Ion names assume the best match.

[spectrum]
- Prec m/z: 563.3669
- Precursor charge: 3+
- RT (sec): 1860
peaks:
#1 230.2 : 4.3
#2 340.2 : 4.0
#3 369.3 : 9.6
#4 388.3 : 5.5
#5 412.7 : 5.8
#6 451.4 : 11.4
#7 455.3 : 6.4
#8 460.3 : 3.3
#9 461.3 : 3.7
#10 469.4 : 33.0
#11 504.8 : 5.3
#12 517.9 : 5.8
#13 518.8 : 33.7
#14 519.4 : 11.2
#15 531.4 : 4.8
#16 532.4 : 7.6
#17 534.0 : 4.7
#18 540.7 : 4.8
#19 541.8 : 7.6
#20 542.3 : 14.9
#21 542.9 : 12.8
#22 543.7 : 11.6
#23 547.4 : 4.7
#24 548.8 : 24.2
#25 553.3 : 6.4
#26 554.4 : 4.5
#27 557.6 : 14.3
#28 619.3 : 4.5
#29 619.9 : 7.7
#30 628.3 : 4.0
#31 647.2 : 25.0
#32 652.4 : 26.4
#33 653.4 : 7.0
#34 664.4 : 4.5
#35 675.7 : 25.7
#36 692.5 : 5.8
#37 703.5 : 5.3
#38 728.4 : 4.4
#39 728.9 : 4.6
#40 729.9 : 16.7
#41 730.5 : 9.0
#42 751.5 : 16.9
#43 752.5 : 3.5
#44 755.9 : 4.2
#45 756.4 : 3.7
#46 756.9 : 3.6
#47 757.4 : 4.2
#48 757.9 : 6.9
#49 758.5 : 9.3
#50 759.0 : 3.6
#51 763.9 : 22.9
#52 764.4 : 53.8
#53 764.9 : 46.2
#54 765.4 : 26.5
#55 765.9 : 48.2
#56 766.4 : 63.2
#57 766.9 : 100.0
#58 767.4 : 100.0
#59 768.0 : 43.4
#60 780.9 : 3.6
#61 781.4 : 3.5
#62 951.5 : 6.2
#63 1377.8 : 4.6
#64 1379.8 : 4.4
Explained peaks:
- 451.4: y1 +K[TMTpro]
- 652.4: y3 +SN
- 751.5: y4 +V
- 951.5: y6 +SL
- 369.3: b1++ +[TMTpro]-K[TMTpro]
- 469.4: b3++ +SL
- 518.8: b4++ +V
- 547.4: y2-H2O
- 557.6: precursor-H2O+++
- 653.4: y3 13C
- 752.5: y4 13C
Likeliest peptide: [TMTpro]-K[TMTpro]SLVSNK[TMTpro] (confidence 0.90)
Formula: C57[13C]21H137N13[15N]6O20
Theoretical neutral mass: 1687.0814 Da
Error: -1.5 ppm
Matched intensity: 17%
Backbone bonds with an ion: 4 of 6
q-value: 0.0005
Species: Homo sapiens
Observed mass: 1687.079 Da
Order not fixed by the main ion series: S2-L3, S5-N6

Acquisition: Organism of origin: Homo sapiens. Protease for the digest: trypsin. The data were collected using CID fragmentation. Fragment tolerance: 0.5 m/z.